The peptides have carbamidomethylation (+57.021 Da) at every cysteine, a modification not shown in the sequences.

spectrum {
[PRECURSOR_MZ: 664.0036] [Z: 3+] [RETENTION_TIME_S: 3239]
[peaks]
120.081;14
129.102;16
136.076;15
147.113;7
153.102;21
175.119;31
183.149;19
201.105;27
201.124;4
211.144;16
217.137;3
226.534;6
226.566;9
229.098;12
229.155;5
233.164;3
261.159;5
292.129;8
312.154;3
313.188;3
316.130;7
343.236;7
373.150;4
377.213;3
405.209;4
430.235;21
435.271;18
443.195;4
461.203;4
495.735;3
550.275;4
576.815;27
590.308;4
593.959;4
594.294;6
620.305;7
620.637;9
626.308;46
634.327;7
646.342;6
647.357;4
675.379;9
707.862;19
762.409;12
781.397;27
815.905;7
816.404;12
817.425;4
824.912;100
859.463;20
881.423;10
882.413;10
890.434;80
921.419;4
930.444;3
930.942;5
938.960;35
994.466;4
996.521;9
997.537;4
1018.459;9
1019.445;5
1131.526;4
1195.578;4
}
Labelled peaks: {"175.119": "y1", "377.213": "y3", "675.379": "y6", "762.409": "y7", "859.463": "y8", "430.235": "y8 2+", "996.521": "y9", "576.815": "y10 2+", "634.327": "y11 2+", "707.862": "y12 2+", "781.397": "y13 2+", "824.912": "y14 2+", "550.275": "y14 3+", "890.434": "y15 2+", "593.959": "y15 3+", "938.960": "y16 2+", "626.308": "y16 3+", "211.144": "b2", "815.905": "y14-H2O 2+", "816.404": "y14-NH3 2+", "881.423": "y15-H2O 2+", "930.444": "y16-NH3 2+", "183.149": "a2", "201.105": "int(PM-CO)", "229.098": "int(PM)", "316.130": "int(PMS)", "120.081": "Imm-F", "594.294": "y15 3+ 13C", "930.942": "y16-NH3 2+ 13C"}
What it could be:
1. LPMSFFDRHPSGQITTR: firm, 99%
Mods: none; Calculated mass: 1988.9891 Da; Mass error: -0.0 ppm; Bond coverage: 13 of 16; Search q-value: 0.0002; Protein match: ABC-type multidrug transport system, ATPase and permease component (Ferpe_1153, H9UCL0); Location: 122-138; Protein's organism: Fervidobacterium pennivorans; Neutral mass: 1988.989 Da; Stretches of unproven order: G12-I14

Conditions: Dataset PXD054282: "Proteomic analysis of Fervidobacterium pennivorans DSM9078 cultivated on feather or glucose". Species sampled: Fervidobacterium pennivorans DSM 9078. Experimental condition: strain: DSM 9078; genome: CP003260. For digestion, trypsin was used. These spectra were measured on Orbitrap Exploris 480.